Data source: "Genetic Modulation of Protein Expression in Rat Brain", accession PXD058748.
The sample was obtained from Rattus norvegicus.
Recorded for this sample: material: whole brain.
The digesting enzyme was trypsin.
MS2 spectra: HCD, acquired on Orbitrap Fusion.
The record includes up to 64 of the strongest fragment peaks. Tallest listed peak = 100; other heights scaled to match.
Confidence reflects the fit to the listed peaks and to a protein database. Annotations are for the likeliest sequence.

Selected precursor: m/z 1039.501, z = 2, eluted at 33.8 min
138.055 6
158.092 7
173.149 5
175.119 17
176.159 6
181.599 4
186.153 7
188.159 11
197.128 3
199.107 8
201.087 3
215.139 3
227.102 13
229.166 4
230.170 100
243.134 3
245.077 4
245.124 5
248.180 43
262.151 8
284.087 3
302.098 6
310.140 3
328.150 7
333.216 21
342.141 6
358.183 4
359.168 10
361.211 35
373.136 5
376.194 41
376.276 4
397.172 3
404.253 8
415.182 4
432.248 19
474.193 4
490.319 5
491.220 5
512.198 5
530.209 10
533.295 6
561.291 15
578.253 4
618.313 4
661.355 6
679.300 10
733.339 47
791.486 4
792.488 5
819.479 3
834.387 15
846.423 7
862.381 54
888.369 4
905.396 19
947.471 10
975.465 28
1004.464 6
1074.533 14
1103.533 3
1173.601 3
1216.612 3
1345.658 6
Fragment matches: 175.119 y1 +R, 262.151 y2 +S, 376.194 y3 +N, 491.220 y4 +D, 578.253 y5 +S, 679.300 y6 +T, 905.396 y8 +PE, 1004.464 y9 +V, 1103.533 y10 +V, 1216.612 y11 +L, 1345.658 y12 +E, 361.211 b1 +[+229.1629]-M, 432.248 b2 +A, 561.291 b3 +E, 618.313 b4 +G, 733.339 b5 +D, 862.381 b6 +E, 975.465 b7 +L, 1074.533 b8 +V, 1173.601 b9 +V, 158.092 y1-NH3, 245.124 y2-NH3, 358.183 y3-H2O, 359.168 y3-NH3, 474.193 y4-NH3, 888.369 y8-NH3, 333.216 a1, 404.253 a2, 533.295 a3, 834.387 a6, 947.471 a7, 197.128 internal VP, 199.107 internal PE-CO, 201.087 internal AE, 215.139 internal EL-CO, 227.102 internal PE, 243.134 internal EL, 245.077 internal DE, 284.087 internal EGD-H2O, 302.098 internal EGD, 310.140 internal PET-H2O, 328.150 internal PET, 373.136 internal AEGD, 415.182 internal GDEL, 530.209 internal PETSD, 230.170 tag ion
Interpretation: [+229.1629]-MAEGDELVVPETSDNSR - very high
Modified residues: a TMT 6/10/11-plex tag on the N-terminus
Formula: C82[13C]4H141N22[15N]O34S
Calculated monoisotopic mass: 2076.9837 Da
Matched intensity: 82%
Bonds covered: 15 of 16
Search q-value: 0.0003
From protein: Serine/threonine-protein kinase MRCK alpha (Cdc42bpa, O54874)
Residues: 1515-1531
Organism: Rattus norvegicus
Measured neutral mass: 2076.987 Da
Residues whose order the peaks leave open: P10-E11